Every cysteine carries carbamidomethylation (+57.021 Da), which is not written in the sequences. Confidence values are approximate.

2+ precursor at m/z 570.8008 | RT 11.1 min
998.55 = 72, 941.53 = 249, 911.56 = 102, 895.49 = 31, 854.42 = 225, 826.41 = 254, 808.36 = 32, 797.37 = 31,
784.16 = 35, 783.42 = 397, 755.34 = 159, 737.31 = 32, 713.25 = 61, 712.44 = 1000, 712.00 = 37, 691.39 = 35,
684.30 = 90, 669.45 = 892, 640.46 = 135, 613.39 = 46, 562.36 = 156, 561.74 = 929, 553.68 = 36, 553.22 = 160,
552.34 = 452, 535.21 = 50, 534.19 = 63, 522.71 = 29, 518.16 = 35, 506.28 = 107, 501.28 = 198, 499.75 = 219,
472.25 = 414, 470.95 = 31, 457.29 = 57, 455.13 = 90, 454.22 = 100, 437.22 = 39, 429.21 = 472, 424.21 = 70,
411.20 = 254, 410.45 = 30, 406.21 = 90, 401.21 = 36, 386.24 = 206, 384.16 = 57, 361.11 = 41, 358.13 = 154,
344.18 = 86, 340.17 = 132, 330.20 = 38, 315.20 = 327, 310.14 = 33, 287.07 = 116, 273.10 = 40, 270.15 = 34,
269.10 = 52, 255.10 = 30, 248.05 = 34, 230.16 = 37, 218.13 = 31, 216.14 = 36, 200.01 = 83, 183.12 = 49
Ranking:
1. AASGAAP[Oxidation]AAAAPAK - 75%
Matched peaks:
218.13 → y2
230.16 → b3
269.10 → b4-H2O
287.07 → b4
315.20 → y3
330.20 → a5
340.17 → b5-H2O
358.13 → b5
386.24 → y4
401.21 → a6
411.20 → b6-H2O
429.21 → b6
457.29 → y5
499.75 → y12^2
561.74 → parent-H2O^2
613.39 → b8
684.30 → b9
712.44 → y8
713.25 → y8 13C
737.31 → b10-H2O
755.34 → b10
783.42 → y9
808.36 → b11-H2O
826.41 → b11
854.42 → y10
895.49 → a12
911.56 → y11
998.55 → y12

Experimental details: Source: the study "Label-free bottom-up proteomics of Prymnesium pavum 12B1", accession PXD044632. The sample comes from Prymnesium parvum. Sample details: strain: 12B1; material: lyophilized cell pellet; extract: tryptic peptides (urea/SDS lysate). The digest was prepared with trypsin. Note that the data were acquired on Orbitrap Fusion with CID fragmentation. Fragment masses are of low resolution, good to about 0.5 m/z.